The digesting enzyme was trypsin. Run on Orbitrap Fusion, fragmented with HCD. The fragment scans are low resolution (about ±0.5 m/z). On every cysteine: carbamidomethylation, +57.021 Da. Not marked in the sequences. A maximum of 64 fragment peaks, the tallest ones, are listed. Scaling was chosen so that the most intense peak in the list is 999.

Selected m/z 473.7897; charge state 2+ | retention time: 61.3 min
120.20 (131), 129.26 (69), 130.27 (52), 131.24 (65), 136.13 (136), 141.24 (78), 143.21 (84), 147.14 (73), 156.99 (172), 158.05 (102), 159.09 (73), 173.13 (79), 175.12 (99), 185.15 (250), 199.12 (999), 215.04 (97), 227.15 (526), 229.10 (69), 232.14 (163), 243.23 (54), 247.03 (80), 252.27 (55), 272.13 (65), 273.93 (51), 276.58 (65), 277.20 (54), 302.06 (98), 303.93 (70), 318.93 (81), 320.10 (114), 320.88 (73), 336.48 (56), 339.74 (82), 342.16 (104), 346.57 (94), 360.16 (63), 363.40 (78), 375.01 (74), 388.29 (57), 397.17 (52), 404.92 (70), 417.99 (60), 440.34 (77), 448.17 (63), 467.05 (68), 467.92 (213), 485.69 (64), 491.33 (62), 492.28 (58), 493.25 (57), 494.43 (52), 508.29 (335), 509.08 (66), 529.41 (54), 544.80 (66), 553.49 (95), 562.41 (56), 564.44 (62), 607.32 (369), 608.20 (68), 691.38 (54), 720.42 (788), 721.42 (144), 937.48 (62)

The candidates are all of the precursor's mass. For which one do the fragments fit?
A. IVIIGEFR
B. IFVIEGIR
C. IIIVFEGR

C.

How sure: 99%
Assigned peaks:
  120.20 imm. F
  175.12 y1
  199.12 a2
  215.04 y2-NH3
  227.15 b2
  232.14 y2
  491.33 y4-NH3
  508.29 y4
  607.32 y5
  608.20 y5 isotope
  720.42 y6
  721.42 y6 isotope